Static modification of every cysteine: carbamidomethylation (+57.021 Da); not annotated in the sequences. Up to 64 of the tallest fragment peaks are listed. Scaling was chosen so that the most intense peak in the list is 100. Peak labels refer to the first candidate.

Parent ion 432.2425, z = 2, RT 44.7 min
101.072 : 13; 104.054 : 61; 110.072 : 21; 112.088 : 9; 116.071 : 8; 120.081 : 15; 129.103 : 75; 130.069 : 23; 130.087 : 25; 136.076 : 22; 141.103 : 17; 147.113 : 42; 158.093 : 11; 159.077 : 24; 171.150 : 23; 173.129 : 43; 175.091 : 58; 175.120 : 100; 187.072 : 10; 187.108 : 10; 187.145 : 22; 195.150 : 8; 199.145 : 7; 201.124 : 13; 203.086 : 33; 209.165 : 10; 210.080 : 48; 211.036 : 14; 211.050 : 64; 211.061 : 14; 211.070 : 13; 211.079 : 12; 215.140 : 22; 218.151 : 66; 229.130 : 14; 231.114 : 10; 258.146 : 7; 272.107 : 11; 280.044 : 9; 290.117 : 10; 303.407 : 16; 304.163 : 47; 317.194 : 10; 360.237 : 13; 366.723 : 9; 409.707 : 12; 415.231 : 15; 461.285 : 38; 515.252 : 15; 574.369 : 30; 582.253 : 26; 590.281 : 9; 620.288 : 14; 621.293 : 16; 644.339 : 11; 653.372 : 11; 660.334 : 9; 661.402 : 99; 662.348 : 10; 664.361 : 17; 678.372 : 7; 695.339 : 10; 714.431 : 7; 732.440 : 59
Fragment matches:
* 175.120 = y1 +R
* 360.237 = y3 +GK
* 461.285 = y4 +T
* 574.369 = y5 +L
* 661.402 = y6 +S
* 732.440 = y7 +A
* 366.723 = y7^2+
* 203.086 = b2 +MA
* 290.117 = b3 +S
* 158.093 = y1-17
* 714.431 = y7-18
* 272.107 = b3-18
* 175.091 = a2
* 104.054 = imm(M)
* 112.088 = imm(R-17)
Top hit: MASLTGKR
Posterior probability: 0.99
Modifications: none
Elemental formula: C35H66N12O11S
Share of listed intensity explained: 36%
Bonds covered: 6 of 7
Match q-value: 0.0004
Protein's organism: Drosophila melanogaster
Precursor neutral mass: 862.470 Da

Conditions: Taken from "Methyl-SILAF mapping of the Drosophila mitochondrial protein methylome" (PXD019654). Sample from Drosophila melanogaster. The peptides result from digestion with trypsin. Fragmentation = HCD.